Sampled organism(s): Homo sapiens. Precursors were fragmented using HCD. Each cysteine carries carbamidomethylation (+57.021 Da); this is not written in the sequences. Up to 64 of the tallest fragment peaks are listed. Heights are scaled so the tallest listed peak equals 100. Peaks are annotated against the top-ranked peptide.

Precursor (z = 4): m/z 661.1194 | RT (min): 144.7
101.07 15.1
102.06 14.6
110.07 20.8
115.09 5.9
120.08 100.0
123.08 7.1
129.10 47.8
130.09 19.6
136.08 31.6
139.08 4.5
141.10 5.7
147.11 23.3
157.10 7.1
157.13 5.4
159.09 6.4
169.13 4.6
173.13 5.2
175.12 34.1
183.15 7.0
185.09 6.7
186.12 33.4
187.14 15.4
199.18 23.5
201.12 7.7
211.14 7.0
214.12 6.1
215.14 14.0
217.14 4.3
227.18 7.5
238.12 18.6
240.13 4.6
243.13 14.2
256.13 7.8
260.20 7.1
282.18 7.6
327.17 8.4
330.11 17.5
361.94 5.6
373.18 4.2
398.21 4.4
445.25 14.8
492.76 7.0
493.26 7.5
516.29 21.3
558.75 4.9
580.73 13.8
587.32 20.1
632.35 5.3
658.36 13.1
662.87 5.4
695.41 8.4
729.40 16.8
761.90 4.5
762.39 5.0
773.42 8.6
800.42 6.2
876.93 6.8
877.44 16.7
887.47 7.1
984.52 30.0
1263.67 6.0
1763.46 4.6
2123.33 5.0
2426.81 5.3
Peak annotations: 175.12 = y1 +R; 445.25 = y5; 516.29 = y6 +A; 587.32 = y7 +A; 658.36 = y8 +A; 729.40 = y9 +A; 887.47 = y11 +SA; 984.52 = y12 +P; 492.76 = y12^2; 1263.67 = b13; 632.35 = b13^2; 214.12 = int(AAA); 238.12 = int(PSA-18); 256.13 = int(PSA); 282.18 = int(LAP); 327.17 = int(PSAA); 110.07 = imm. H; 120.08 = imm. F; 493.26 = y12^2 isotope
Best candidate: FGLSVPNVHGALAPLAIPSAAAAAAAAGR
How sure: 0.90
Competing matches: nothing close
Precursor mass error: -0.6 ppm
Share of listed intensity explained: 42%
Precursor neutral mass: 2640.448 Da